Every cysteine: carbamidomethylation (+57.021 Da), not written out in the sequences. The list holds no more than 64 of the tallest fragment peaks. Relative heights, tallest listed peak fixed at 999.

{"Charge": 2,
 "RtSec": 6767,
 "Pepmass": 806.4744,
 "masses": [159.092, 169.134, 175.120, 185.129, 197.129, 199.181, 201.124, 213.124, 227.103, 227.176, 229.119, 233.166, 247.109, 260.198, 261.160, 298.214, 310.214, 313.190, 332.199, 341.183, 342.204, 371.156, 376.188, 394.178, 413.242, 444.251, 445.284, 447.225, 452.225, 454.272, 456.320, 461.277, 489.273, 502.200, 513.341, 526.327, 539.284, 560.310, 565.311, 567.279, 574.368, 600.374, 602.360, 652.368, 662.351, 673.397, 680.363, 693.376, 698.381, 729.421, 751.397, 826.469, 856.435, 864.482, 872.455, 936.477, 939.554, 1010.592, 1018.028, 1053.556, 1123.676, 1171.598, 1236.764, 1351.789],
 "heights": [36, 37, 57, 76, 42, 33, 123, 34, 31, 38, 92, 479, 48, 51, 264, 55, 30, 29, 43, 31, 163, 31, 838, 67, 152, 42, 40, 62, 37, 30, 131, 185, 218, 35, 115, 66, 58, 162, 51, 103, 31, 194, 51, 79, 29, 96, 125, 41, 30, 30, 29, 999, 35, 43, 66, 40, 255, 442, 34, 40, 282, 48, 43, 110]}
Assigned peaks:
  169.13 int. PV-CO
  185.13 int. IA
  197.13 int. PV
  199.18 int. II-CO
  201.12 int. ID-CO
  227.10 int. PE
  227.18 int. II
  229.12 int. ID
  233.17 a(2)
  260.20 y(2)
  261.16 b(2)
  298.21 int. IIA
  310.21 int. PVL
  341.18 int. SGPV
  342.20 int. IDI
  371.16 int. PESG
  376.19 b(3)
  413.24 int. DIIA
  456.32 y(4)
  461.28 y(9)-H2O++
  489.27 b(4)
  513.34 y(5)
  567.28 int. PESGPV
  600.37 y(6)
  602.36 b(5)
  673.40 b(6)
  729.42 y(7)
  826.47 y(8)
  939.55 y(9)
  1010.59 y(10)
  1123.68 y(11)
  1236.76 y(12)
  1351.79 y(13)
Proposed sequence: FIDIIALPESGPVLK [99%]
Mods: none
Precursor mass error: +3.7 ppm
Intensity explained: 79%
From protein: Ig-like domain-containing protein (A0A8R2DJ77)
Protein's organism: Bombyx mori
Observed mass: 1610.934 Da
Stretches of unproven order: F1-I2, P12-V13, L14-K15
Another precursor seems to contribute: YTFMPSAMDFYQTSLRDPAFYQLYNR, charge 4, m/z 807.13; its peaks: y(1) 175.12, y(3) 452.23, y(4) 565.31, y(5) 693.38, y(6) 856.44, y(9) 1171.60

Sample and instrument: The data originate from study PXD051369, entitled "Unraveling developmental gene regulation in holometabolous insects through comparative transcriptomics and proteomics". The sample derives from Bombyx mori. Recorded for this sample: material: whole animal; time: pupa, day 3 post-pupation; stage: pupa. Protease used: trypsin. MS/MS on Orbitrap Exploris 480, fragmentation by HCD.